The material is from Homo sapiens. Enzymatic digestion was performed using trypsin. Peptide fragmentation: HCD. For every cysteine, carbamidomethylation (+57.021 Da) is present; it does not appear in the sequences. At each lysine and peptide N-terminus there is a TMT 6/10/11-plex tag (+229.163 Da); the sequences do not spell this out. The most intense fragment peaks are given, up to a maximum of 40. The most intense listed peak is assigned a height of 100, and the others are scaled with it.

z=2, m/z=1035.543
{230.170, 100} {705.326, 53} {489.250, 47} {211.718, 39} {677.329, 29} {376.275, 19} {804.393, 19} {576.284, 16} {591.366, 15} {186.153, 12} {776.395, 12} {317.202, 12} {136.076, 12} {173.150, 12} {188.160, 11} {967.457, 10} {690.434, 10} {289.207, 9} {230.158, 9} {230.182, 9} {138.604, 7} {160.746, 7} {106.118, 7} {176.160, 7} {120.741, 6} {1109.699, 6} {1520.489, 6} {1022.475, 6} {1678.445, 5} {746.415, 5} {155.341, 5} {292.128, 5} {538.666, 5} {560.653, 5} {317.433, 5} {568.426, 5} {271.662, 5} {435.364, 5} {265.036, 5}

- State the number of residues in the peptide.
  15 residues long.

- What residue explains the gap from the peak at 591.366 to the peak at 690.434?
  Measured gap 99.068 versus residue mass 99.068: a match to valine (V).

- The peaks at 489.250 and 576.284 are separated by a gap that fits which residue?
  Observed 87.034, residue mass 87.032, matched to serine (S).

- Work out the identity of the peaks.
  y1 (376.275); y3 (591.366); y4 (690.434); b1 (317.202); b3 (489.250); b4 (576.284); b5 (705.326); b6 (804.393); b7 (967.457); a1 (289.207); a5 (677.329); a6 (776.395); Y immonium (136.076); tag ion (230.170)

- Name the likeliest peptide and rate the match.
  SGDSEVYQLGDVSQK
Est. probability: 99%

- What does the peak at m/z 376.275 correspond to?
  At m/z 376.275: y1, corresponding to the last residue (K), charge 1+.

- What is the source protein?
  Single-stranded DNA-binding protein, mitochondrial (SSBP1, Q04837), residues 67 to 81.

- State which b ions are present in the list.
  b1, b3, b4, b5, b6 and b7.

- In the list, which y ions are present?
  y1, y3 and y4.